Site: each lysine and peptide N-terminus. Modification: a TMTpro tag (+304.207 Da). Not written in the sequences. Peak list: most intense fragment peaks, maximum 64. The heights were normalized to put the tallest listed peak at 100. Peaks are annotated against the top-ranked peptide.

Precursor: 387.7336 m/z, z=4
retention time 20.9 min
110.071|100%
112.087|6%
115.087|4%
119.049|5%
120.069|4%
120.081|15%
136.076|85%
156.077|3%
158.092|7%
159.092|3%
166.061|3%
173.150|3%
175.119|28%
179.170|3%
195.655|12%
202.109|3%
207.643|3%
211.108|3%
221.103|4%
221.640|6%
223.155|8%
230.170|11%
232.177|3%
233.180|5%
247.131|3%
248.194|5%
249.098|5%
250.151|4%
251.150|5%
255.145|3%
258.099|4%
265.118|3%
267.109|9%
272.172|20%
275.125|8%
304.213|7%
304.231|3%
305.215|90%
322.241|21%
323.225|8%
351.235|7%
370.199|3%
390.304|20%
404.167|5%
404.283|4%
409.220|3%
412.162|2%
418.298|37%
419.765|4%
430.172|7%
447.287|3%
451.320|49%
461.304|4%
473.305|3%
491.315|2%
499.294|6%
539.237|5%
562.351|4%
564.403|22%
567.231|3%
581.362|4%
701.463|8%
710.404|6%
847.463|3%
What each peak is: 451.32 y1 +K, 564.40 y2 +I, 701.46 y3 +H, 351.24 y3++, 419.77 y4++ +H, 418.30 b1 +I, 581.36 b2 +Y, 710.40 b3 +E, 847.46 b4 +H, 390.30 a1, 223.16 internal HI-CO, 247.13 internal HH-CO, 249.10 internal EH-H2O, 251.15 internal HI, 267.11 internal EH, 275.13 internal HH, 404.17 internal EHH, 412.16 internal YEH-H2O, 430.17 internal YEH, 567.23 internal YEHH, 110.07 immonium H, 136.08 immonium Y, 305.22 cleaved tag
Likeliest peptide: IYEHHIK - 99%
Modifications: only the fixed ones
Monoisotopic mass: 1546.9117 Da
Mass error: -4.1 ppm
Explained intensity: 66%
Backbone bonds with an ion: 6 of 6
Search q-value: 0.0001
Protein: Sterile alpha motif domain-containing protein 1 (SAMD1, Q6SPF0)
Organism: Homo sapiens

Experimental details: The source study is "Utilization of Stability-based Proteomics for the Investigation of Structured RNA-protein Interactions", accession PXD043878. Organism: Homo sapiens. Sample details: strain: LNCaP; material: nuclear lysate. Cleaved with trypsin. The spectra come from Orbitrap Exploris 480, and fragmentation was by HCD.